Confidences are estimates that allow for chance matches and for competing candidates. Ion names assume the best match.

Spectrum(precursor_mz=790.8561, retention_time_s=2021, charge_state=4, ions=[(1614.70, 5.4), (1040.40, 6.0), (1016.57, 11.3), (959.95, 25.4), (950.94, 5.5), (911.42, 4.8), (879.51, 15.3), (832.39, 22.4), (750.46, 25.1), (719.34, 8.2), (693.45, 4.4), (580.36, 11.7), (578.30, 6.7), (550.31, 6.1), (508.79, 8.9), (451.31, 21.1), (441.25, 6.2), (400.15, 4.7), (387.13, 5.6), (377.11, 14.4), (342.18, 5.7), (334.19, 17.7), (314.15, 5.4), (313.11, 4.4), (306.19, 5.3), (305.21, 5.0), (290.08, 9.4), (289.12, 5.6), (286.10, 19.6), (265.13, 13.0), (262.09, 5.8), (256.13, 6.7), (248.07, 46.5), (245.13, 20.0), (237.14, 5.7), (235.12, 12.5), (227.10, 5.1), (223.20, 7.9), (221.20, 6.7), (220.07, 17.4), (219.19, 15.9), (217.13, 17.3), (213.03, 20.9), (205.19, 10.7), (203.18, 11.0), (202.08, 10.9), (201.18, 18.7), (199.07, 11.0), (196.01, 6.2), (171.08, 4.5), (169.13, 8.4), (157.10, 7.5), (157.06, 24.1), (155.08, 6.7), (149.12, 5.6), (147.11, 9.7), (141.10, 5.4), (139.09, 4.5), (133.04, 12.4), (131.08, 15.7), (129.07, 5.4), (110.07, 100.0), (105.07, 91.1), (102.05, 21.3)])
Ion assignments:
451.31  y1 +K[iTRAQ8plex]
580.36  y2 +E
693.45  y3 +L
750.46  y4 +G
879.51  y5 +E
1016.57  y6 +H
508.79  y6²⁺
719.34  y9²⁺ +C[Carbamidomethyl]C[Carbamidomethyl]T
832.39  y11²⁺ +PE
911.42  y13²⁺ +GT
959.95  y14²⁺ +P
248.07  b2 +SC[Carbamidomethyl]
377.11  b3 +E
550.31  y7-H2O²⁺
950.94  y14-H2O²⁺
220.07  a2
256.13  internal PGT
289.12  internal SNS
334.19  internal PVH
342.18  internal PFP
387.13  internal PEC[Carbamidomethyl]
441.25  internal PFPV
578.30  internal PFPVH
102.05  imm(E)
110.07  imm(H)
133.04  imm(C(cam))
305.21  cleaved tag
Putative peptide: SC[Carbamidomethyl]ESNSPFPVHPGTPEC[Carbamidomethyl]C[Carbamidomethyl]THEGLEK[iTRAQ8plex] - almost certain
Calculated monoisotopic mass: 3159.4003 Da; Precursor error: -1.6 ppm; Intensity explained: 50%; Bonds covered: 12 of 24; Precursor neutral mass: 3159.395 Da

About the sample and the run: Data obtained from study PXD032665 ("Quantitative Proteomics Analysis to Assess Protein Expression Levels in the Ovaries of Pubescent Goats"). The sample under study is from Capra hircus. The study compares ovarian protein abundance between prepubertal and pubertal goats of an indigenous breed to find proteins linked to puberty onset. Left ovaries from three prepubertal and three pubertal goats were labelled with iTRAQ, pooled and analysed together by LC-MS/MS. Sample details: strain: Anhui white goat; material: ovary; itraq mix: prepubertal and pubertal ovaries. Proteins were digested with trypsin. Analysis was carried out on Q Exactive HF.